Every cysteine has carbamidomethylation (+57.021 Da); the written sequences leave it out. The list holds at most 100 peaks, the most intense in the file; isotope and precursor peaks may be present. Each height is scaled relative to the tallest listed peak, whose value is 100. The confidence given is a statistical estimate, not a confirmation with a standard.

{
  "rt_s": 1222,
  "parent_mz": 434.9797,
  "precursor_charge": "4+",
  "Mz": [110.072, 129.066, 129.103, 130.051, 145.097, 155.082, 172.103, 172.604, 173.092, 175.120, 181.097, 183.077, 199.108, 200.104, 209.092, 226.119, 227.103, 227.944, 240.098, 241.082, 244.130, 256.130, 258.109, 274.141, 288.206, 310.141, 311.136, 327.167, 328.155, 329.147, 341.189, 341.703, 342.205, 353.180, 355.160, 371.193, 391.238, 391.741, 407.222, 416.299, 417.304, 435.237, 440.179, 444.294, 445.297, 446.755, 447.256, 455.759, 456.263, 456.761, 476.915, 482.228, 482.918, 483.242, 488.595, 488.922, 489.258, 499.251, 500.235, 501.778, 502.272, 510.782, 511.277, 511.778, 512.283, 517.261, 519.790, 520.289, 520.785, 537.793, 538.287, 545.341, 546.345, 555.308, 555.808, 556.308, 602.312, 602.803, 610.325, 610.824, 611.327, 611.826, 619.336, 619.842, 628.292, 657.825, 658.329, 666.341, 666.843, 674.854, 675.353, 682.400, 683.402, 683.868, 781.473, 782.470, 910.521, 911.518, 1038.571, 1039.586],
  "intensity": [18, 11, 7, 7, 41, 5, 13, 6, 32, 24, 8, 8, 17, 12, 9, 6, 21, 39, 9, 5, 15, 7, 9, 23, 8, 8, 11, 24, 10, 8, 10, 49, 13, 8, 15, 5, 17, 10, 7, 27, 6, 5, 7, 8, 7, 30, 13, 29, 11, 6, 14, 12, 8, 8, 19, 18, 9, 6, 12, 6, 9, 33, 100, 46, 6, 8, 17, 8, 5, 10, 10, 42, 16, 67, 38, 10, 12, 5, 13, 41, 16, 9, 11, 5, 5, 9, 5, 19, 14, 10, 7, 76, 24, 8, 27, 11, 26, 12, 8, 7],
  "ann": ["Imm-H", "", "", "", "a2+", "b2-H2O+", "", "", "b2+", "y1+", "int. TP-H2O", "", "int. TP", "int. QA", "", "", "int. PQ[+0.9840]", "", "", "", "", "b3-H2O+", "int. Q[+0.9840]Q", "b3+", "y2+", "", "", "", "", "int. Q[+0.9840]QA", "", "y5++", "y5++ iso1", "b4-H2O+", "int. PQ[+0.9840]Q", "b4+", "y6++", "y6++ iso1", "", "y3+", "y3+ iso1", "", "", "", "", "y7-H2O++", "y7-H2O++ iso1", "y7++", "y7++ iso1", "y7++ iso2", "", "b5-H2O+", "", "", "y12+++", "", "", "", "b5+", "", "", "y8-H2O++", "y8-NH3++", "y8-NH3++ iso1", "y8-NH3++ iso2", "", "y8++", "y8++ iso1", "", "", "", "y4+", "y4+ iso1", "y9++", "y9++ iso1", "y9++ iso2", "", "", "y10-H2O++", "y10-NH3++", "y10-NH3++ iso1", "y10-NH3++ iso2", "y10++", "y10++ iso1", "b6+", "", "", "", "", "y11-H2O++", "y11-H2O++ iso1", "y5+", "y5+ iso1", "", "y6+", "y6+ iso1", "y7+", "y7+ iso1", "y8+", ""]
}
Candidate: TATPQ[+0.9840]QAQEVHEKLR 95%
Elemental formula: C73H121N23O26 | Error: +2.5 ppm | Bonds covered: 13 of 14 | Observed mass: 1735.890 Da

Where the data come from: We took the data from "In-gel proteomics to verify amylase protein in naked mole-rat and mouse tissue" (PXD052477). Species in the dataset: Mus musculus and Heterocephalus glaber. The sample: extract: in-gel tryptic digest. Peptides were generated by digestion with trypsin. The instrument in this experiment was Orbitrap Exploris 480; ions were fragmented by HCD.